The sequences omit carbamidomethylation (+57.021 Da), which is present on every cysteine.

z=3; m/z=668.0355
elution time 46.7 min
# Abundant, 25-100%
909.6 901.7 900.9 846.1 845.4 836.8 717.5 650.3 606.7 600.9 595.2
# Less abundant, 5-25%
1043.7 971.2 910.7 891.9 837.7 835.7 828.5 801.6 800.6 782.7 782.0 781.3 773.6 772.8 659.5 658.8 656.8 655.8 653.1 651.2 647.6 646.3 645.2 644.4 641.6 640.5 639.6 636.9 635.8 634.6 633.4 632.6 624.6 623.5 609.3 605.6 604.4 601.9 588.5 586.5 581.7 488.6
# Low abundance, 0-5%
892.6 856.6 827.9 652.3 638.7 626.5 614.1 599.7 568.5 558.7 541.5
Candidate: ALQQQGLTADK(+8)YK(+8)ENLR(+10)
P(correct): 99%
Calculated monoisotopic mass: 2001.0854 Da
Precursor mass error: -0.3 ppm
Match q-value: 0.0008
Observed mass: 2001.085 Da
Peak labels:
606.7: y15^3 or b16^3
632.6: y10^2
717.5: y12^2
781.3: y13^2
845.4: y14^2
909.6: y15^2 or b16^2

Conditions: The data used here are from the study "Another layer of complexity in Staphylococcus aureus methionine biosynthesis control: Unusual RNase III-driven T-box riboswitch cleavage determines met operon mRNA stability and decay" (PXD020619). Species sampled: Staphylococcus aureus subsp. aureus str. Newman. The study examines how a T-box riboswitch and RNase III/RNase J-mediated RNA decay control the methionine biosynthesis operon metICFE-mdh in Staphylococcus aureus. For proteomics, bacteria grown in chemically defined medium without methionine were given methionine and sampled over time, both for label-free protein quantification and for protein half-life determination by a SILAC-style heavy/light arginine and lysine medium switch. Digestion was done with trypsin. MS/MS fragmentation: CID. The fragment scans are low resolution (about ±0.5 m/z).